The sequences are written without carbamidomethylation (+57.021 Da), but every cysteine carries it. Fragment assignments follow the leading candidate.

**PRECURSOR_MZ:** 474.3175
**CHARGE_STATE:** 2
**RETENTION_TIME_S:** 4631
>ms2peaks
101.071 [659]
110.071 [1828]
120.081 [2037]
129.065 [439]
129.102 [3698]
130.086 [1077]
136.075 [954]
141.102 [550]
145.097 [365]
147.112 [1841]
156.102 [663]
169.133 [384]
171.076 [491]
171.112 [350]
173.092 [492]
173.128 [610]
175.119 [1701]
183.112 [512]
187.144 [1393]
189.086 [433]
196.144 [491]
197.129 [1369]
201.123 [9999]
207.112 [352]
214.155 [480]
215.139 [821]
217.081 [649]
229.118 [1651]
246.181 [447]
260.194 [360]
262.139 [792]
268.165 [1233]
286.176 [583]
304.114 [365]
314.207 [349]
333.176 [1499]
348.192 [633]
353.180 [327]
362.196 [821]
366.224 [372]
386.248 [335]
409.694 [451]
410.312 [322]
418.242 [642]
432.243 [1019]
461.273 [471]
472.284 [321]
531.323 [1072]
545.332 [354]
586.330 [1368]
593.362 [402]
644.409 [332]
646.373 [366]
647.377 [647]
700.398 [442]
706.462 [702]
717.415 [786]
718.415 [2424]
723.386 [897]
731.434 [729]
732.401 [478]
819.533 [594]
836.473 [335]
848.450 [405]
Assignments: 120.081 is F immonium, 129.102 is y1-H2O, 130.086 is y1-NH3, 147.112 is y1, 246.181 is y2, 593.362 is y5, 819.533 is y7
What it could be:
1. KLISFLVK	fairly high, 90%
Mods: none
Elemental formula: C47H82N10O10
Mass error: -1.2 ppm
Intensity explained: 17%
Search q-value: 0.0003
Source protein: Uncharacterized protein (DPMN_013025, A0A9D4N4K7)
Location: 43-50
Measured neutral mass: 946.620 Da

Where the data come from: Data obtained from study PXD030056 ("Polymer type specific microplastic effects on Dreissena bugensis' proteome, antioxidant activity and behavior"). The sample is from Dreissena rostriformis bugensis. Experimental condition: material: digestive gland. Cleaved with trypsin. Run on Q Exactive HF-X.